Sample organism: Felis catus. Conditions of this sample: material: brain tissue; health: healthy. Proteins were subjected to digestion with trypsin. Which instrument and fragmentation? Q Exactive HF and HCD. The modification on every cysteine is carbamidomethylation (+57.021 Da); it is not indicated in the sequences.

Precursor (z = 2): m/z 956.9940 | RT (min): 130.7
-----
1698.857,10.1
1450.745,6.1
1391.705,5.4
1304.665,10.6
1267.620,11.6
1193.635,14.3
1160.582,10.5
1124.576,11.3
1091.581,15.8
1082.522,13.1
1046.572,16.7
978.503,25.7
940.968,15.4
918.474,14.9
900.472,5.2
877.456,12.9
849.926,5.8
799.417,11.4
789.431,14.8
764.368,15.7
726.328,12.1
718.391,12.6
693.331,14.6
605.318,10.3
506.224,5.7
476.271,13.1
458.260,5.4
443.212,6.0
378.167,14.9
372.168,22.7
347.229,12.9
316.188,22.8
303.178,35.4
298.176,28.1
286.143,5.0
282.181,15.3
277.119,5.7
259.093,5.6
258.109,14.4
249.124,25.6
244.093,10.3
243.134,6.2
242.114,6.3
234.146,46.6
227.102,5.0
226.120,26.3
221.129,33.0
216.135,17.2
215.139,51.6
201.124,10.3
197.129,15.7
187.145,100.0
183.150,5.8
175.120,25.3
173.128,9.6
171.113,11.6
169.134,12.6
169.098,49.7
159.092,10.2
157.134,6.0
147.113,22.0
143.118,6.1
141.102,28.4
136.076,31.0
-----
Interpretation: TITFEQFKEALEELSK
Confidence in the match: 0.99
Other contenders: none close
PTMs: none; Bonds covered: 13 of 15; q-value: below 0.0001; Protein: Tubulin polymerization promoting protein (TPPP, A0ABI7VPM0); Species: Felis catus; Order not shown by the fragments: T1-I2, E5-Q6
Assignments:
147.113	y(1)
173.128	int LS-CO
187.145	a(2)
197.129	b(2)-H2O
201.124	int LS
215.139	b(2)
216.135	y(2)-H2O
221.129	int TF-CO
234.146	y(2)
243.134	int LE
249.124	int TF
258.109	int EQ
259.093	int EE
277.119	int FE
298.176	b(3)-H2O
316.188	b(3)
347.229	y(3)
378.167	int TFE
443.212	int EALE
458.260	y(4)-H2O
476.271	y(4)
506.224	int TFEQ
605.318	y(5)
718.391	y(6)
789.431	y(7)
799.417	y(13)^2
849.926	y(14)^2
900.472	y(8)-H2O
918.474	y(8)
978.503	b(8)-NH3
1046.572	y(9)
1124.576	b(9)
1193.635	y(10)
1304.665	y(11)-NH3
1450.745	y(12)
1698.857	y(14)